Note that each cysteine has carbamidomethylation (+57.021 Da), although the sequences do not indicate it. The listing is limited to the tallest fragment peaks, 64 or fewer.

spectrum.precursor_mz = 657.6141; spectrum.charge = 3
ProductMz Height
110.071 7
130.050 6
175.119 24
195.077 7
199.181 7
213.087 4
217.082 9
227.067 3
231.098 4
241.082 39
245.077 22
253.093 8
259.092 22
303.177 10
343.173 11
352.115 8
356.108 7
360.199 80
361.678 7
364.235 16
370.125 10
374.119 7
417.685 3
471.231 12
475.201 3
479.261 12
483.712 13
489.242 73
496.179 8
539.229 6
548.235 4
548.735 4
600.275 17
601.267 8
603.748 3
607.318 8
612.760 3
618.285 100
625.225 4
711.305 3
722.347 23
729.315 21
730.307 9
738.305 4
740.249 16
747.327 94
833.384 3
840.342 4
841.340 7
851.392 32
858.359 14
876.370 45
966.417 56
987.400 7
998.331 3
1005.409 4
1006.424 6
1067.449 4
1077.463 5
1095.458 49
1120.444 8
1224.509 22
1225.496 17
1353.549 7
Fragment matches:
  110.071 imm H
  175.119 y1
  199.181 a2
  217.082 internal DE-CO
  227.067 internal DE-H2O
  231.098 internal EE-CO
  241.082 internal EE-H2O
  245.077 internal DE
  253.093 internal HD
  259.092 internal EE
  303.177 y2
  343.173 y3-NH3
  356.108 internal EDE-H2O
  360.199 y3
  361.678 b6²⁺
  364.235 b3
  374.119 internal EDE
  417.685 b7-NH3²⁺
  471.231 y4-H2O
  475.201 b8-NH3²⁺
  479.261 b4
  483.712 b8²⁺
  489.242 y4
  496.179 internal HDQD
  539.229 b9-H2O²⁺
  548.235 b9²⁺
  548.735 b9²⁺ M+1
  600.275 y5-H2O
  603.748 b10-H2O²⁺
  607.318 b5
  612.760 b10²⁺
  618.285 y5
  722.347 b6
  729.315 y6-H2O
  730.307 y6-NH3
  747.327 y6
  833.384 b7-H2O
  851.392 b7
  858.359 y7-H2O
  876.370 y7
  966.417 b8
  987.400 y8-H2O
  1005.409 y8
  1095.458 b9
  1120.444 y9
  1224.509 b10
  1353.549 b11
Assignment: LIHDQDEDEEEEEGQR - almost certain
Precursor mass error: +3.4 ppm; Explained intensity: 89%; Bonds covered: 13 of 15; Source protein: NSFL1 cofactor p47 (NSFL1C, Q9UNZ2); Order not fixed by the main ion series: L1-H3

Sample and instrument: Derived from Homo sapiens. Ions fragmented via HCD.